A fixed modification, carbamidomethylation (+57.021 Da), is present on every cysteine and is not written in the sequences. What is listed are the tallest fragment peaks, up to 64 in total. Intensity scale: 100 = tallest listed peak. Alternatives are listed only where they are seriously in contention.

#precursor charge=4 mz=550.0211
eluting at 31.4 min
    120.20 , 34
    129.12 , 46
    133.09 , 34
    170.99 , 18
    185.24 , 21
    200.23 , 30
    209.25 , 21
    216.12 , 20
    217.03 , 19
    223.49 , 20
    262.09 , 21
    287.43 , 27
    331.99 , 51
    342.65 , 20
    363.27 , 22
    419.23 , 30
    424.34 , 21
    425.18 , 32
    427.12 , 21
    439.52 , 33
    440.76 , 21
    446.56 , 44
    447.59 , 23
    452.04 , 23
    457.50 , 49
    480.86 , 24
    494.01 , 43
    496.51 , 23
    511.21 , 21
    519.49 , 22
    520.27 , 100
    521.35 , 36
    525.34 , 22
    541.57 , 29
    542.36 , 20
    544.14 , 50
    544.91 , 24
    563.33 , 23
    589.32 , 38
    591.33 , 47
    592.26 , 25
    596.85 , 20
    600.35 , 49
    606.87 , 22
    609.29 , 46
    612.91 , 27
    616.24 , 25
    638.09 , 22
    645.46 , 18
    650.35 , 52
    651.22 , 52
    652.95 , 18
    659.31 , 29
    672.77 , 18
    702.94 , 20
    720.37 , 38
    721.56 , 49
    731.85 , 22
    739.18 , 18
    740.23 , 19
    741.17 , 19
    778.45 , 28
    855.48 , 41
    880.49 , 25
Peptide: FSKPEPGKTMITCEATSQGK (99%)
PTMs: only the fixed ones
Chemical formula: C93H153N25O32S2
Calculated monoisotopic mass: 2196.0555 Da
Intensity explained: 26%
Backbone bonds with an ion: 8 of 19
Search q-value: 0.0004
Protein: Uncharacterized protein (BK022_18665, A0A1S1NXN7)
Position in protein: 121-140
Interpreted peaks: Imm-F (120.20), y1-H2O (129.12), b3 (363.27), y4 (419.23), y5 (520.27), y5 isotope (521.35), b5 (589.32), y6 (591.33), b11^2 (609.29), b12^2 (659.31), y7 (720.37), y8 (880.49)

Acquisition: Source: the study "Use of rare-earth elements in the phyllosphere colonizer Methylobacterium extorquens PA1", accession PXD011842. The sample was prepared from Methylorubrum extorquens PA1. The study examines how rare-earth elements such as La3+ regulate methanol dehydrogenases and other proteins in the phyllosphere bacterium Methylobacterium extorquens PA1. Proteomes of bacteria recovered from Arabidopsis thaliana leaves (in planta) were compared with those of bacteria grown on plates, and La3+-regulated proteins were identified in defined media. The sample: strain: PA1; material: bacterial cells; setting: in planta (Arabidopsis thaliana phyllosphere). Protease: trypsin. Data were collected with HCD fragmentation on Orbitrap Fusion. The fragment scans are low resolution (about ±0.5 m/z).